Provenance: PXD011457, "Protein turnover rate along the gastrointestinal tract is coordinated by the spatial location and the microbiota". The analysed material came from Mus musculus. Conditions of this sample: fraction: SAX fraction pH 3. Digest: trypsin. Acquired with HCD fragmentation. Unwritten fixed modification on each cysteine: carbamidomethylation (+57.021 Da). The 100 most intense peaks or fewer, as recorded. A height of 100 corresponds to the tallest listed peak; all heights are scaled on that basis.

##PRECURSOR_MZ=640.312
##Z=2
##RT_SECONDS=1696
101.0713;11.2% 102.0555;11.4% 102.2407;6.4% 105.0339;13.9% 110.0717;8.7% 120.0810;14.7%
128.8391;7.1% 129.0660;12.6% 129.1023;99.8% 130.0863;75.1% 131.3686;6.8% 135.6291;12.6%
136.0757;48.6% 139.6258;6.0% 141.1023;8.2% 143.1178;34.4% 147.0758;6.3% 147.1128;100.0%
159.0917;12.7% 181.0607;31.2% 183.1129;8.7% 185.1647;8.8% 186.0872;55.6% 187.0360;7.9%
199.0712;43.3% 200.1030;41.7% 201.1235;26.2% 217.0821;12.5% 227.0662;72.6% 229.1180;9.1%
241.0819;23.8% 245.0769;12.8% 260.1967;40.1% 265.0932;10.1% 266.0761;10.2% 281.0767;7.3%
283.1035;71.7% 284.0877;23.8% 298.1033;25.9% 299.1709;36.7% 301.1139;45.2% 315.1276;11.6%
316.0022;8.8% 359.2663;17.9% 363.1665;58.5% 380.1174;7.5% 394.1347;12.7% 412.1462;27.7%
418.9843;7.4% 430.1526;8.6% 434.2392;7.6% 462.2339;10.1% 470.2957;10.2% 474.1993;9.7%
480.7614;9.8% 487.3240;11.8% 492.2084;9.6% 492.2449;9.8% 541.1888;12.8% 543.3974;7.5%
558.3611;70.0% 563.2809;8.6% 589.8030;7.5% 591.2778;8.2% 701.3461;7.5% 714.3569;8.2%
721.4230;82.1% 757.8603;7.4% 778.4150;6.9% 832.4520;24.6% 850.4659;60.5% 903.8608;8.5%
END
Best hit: EDGQEYAQVIK
Conf.: secure
Mods: none
Chemical formula: C55H86N14O21
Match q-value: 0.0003
Order not shown by the fragments: E1-D2, G3-Q4
Labelled peaks: y1 +K = 147.11 | y2 +I = 260.20 | y3 +V = 359.27 | y4 +Q = 487.32 | y5 +A = 558.36 | y6 +Y = 721.42 | y7 +E = 850.47 | b2 +ED = 245.08 | b4 +GQ = 430.15 | y1-18 = 129.10 | y1-17 = 130.09 | y4-17 = 470.30 | y7-18 = 832.45 | y8-18(2+) = 480.76 | b2-18 = 227.07 | b3-18 = 284.09 | b4-18 = 412.15 | b5-18 = 541.19 | a1 = 102.06 | a2 = 217.08 | internal GQ = 186.09 | internal AQ = 200.10 | internal AQV = 299.17 | internal DGQ = 301.11 | internal GQE = 315.13 | internal YAQ = 363.17 | internal YAQV = 462.23 | internal QEYA = 492.21 | imm. Q = 101.07 | imm. Y = 136.08